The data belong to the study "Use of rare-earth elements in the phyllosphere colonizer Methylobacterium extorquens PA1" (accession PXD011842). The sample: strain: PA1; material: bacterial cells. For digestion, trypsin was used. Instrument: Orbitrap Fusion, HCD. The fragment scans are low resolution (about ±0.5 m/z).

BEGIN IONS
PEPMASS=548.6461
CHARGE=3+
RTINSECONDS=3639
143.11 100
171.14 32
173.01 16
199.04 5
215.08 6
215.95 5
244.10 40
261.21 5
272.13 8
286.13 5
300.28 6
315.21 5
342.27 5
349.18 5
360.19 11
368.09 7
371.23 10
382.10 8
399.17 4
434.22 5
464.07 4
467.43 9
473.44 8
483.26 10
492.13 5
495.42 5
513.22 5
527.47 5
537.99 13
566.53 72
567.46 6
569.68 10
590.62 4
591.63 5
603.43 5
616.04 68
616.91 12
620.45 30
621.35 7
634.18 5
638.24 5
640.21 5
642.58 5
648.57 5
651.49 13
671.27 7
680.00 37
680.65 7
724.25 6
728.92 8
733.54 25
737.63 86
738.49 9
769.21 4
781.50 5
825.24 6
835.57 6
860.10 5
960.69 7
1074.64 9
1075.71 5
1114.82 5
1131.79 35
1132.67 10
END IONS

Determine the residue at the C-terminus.
Residue: lysine (K).

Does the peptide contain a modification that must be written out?
No.

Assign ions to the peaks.
  143.11 a2
  171.14 b2
  286.13 b3
  342.27 y3-H2O
  360.19 y3
  473.44 y4
  537.99 y10++
  566.53 y11++
  603.43 y5-NH3
  616.04 y12++
  620.45 y5
  621.35 y5 13C
  651.49 y13++
  680.00 y14++
  733.54 y6
  737.63 y15++
  960.69 y8
  1074.64 y10
  1075.71 y10 13C
  1131.79 y11
  1132.67 y11 13C

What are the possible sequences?
#1 AVDGAVGGGNLLFLGRK (99%)

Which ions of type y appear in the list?
y3, y4, y5, y6, y8, y10, y11, y12, y13, y14 and y15.

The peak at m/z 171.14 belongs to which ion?
The ion observed at m/z 171.14 is b2. It represents the first 2 residues (AV), charge 1+.

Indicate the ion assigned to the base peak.
The peak at m/z 143.11 is a2: the first 2 residues (AV), charge 1+, minus CO.